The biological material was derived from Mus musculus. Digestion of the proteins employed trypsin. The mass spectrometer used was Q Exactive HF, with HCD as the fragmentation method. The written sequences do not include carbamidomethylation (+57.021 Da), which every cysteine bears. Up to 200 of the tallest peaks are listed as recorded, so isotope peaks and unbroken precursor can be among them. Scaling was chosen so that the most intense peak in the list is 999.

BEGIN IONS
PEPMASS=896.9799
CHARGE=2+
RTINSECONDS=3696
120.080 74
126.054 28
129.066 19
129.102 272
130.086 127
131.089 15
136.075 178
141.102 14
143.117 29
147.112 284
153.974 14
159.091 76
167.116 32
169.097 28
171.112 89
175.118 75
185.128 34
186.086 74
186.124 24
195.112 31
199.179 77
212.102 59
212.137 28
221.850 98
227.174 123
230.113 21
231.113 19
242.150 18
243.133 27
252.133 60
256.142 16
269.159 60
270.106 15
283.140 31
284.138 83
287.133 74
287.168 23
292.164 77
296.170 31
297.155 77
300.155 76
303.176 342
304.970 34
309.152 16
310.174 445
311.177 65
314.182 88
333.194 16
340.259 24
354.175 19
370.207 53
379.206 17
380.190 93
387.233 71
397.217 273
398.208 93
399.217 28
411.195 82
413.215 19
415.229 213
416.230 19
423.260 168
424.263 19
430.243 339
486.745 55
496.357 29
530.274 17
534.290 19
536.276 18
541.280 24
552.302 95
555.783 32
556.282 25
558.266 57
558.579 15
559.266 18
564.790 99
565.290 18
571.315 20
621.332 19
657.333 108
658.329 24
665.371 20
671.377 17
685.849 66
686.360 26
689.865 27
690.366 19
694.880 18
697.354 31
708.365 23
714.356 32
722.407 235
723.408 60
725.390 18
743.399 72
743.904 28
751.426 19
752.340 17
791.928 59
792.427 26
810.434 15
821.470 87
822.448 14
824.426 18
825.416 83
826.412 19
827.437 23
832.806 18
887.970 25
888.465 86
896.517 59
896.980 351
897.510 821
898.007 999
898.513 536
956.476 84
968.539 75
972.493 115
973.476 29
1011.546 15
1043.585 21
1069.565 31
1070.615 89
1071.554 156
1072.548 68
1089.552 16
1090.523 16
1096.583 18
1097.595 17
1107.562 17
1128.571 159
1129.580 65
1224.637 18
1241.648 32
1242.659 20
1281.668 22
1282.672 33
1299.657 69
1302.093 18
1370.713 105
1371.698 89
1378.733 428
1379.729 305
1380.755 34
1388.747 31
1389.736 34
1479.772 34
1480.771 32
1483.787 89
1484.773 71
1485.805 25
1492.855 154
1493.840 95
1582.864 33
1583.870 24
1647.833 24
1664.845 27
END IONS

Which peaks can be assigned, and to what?
y2: 310.174
y13: 1378.733
precursor(2+): 896.980
y13 M+1: 1379.729
y1: 147.112
b4-H2O: 397.217
y1-H2O: 129.102
y6: 722.407
b4: 415.229
imm. Y: 136.075
y3: 423.260
b12: 1128.571
b11: 1071.554
y1-NH3: 130.086
b10: 972.493
b14: 1370.713
b12(2+): 564.790
y4: 552.302
b4-NH3: 398.208
b15: 1483.787
internal GL: 171.112
b3: 314.182
y7: 821.470
precursor-NH3(2+): 888.465
b9: 825.416
internal PGGAQ: 411.195
y2-H2O: 292.164
b3-NH3: 297.155
internal GLE: 300.155
y8: 968.539
imm. F: 120.080
internal GQ: 186.086
internal GQT: 287.133
a4: 387.233
b11 M+1: 1072.548
b14(2+): 685.849
b12 M+1: 1129.580
y2 M+1: 311.177
y6 M+1: 723.408
internal PGG: 212.102
internal PGGAQF: 558.266
b10(2+): 486.745
y14: 1479.772
y12 M+1: 1282.672
b13: 1241.648
y14 M+1: 1480.771
b12-H2O(2+): 555.783
b8: 697.354
b3-H2O: 296.170
internal PGGA: 283.140
internal GL-CO: 143.117
b2-NH3: 169.097
y16: 1664.845
internal LE: 243.133
y13(2+): 689.865
b12-H2O(2+) M+1: 556.282
precursor-H2O(2+): 887.970
y16-NH3: 1647.833
b2: 186.124
y12: 1281.668
internal QT: 230.113
b13 M+1: 1242.659
y5: 665.371
y4-H2O: 534.290
b4 M+1: 416.230
b9(2+): 413.215
b13(2+): 621.332
y3 M+1: 424.263
internal GA: 129.066
y13(2+) M+1: 690.366
y16-NH3(2+): 824.426
y9: 1096.583
y11: 1224.637
b11(2+): 536.276
b12(2+) M+1: 565.290
internal PGGAQF M+1: 559.266
y9 M+1: 1097.595
y1-NH3 M+1: 131.089

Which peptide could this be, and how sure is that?
KGQTPGGAQFVGLELYK [confident, 99%]

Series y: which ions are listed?
y1, y2, y3, y4, y5, y6, y7, y8, y9, y11, y12, y13, y14 and y16.